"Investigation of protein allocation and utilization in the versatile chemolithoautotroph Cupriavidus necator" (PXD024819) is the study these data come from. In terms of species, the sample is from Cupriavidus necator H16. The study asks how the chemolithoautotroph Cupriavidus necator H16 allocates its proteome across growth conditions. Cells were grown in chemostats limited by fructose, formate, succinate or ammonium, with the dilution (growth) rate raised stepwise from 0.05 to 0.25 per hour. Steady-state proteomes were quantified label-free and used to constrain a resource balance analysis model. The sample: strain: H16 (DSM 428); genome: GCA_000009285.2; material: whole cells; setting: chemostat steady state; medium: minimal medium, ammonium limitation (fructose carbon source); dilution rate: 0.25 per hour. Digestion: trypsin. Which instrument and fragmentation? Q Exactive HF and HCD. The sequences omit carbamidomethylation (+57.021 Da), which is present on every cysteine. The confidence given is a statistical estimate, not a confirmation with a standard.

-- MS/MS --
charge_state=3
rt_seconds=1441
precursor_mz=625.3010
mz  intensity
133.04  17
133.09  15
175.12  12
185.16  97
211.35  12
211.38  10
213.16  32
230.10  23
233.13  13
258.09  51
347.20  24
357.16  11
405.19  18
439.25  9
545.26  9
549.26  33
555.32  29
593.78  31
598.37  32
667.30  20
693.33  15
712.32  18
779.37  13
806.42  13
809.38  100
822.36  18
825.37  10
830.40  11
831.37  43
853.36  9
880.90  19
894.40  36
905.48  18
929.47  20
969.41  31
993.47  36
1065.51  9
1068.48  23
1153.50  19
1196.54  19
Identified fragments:
175.12 y1
347.20 y3
549.26 y5
712.32 y6
809.38 y7
405.19 y7²⁺
969.41 y8
1068.48 y9
1196.54 y10
667.30 y11²⁺
831.37 y14²⁺
880.90 y15²⁺
213.16 b2
806.42 b7
905.48 b8
1065.51 b9
822.36 y14-H2O²⁺
185.16 a2
230.10 int(CP-CO)
258.09 int(CP)
357.16 int(VCP)
133.04 imm C(cam)
Hits:
1. LVEQAHQVCPYSN(deam)ATR	98%
Modified residues: deamidation on N13
Formula: C79H124N24O27S
Theoretical neutral mass: 1872.8788 Da
Intensity explained: 66%
Bond coverage: 11 of 15
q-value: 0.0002
Protein match: Organic hydroperoxide resistance protein (ohr, Q0K4W6)
Observed mass: 1872.881 Da
Stretches of unproven order: E3-A5, S12-N13, A14-T15